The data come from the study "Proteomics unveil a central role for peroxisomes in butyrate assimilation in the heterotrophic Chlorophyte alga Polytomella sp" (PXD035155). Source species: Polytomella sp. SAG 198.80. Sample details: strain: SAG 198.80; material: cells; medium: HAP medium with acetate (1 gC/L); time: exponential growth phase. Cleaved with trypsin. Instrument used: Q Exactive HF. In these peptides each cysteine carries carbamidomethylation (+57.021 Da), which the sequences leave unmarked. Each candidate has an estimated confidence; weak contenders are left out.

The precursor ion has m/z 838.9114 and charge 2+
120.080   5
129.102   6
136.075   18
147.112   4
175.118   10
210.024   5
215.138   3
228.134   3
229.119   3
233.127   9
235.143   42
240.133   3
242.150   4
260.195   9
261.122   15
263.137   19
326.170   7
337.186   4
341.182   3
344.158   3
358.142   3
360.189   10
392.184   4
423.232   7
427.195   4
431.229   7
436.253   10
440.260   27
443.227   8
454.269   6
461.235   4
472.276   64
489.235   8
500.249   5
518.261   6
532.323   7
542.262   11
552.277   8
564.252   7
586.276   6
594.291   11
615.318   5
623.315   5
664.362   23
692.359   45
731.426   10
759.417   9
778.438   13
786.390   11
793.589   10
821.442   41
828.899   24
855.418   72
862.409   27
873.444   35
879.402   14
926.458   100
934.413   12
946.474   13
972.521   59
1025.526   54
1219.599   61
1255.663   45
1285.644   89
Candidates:
1) YVEPYVAYGYPN[Deamidated]LK (confidence 0.95)
Modified residues: deamidation on N12 | Protein match: 60S ribosomal protein L7 (PPAR00522_LOCUS6996, A0A7S0YHE6) | Neutral mass: 1675.808 Da
Peak labels:
120.080   5 = ?
129.102   6 = y(1)-H2O
136.075   18 = Imm-Y
147.112   4 = y(1)
175.118   10 = ?
210.024   5 = ?
215.138   3 = ?
228.134   3 = ?
229.119   3 = internal VE
233.127   9 = internal PY-CO
235.143   42 = a(2)
240.133   3 = ?
242.150   4 = ?
260.195   9 = y(2)
261.122   15 = internal PY
263.137   19 = b(2)
326.170   7 = internal VEP
337.186   4 = ?
341.182   3 = ?
344.158   3 = ?
358.142   3 = ?
360.189   10 = internal PYV
392.184   4 = b(3)
423.232   7 = ?
427.195   4 = ?
431.229   7 = internal PYVA
436.253   10 = ?
440.260   27 = ?
443.227   8 = ?
454.269   6 = ?
461.235   4 = a(4)
472.276   64 = y(4)
489.235   8 = b(4)
500.249   5 = ?
518.261   6 = ?
532.323   7 = ?
542.262   11 = ?
552.277   8 = ?
564.252   7 = ?
586.276   6 = ?
594.291   11 = internal PYVAY
615.318   5 = ?
623.315   5 = ?
664.362   23 = ?
692.359   45 = y(6)
731.426   10 = ?
759.417   9 = ?
778.438   13 = ?
786.390   11 = ?
793.589   10 = ?
821.442   41 = ?
828.899   24 = ?
855.418   72 = y(7)
862.409   27 = ?
873.444   35 = ?
879.402   14 = ?
926.458   100 = y(8)
934.413   12 = ?
946.474   13 = ?
972.521   59 = ?
1025.526   54 = y(9)
1219.599   61 = ?
1255.663   45 = ?
1285.644   89 = y(11)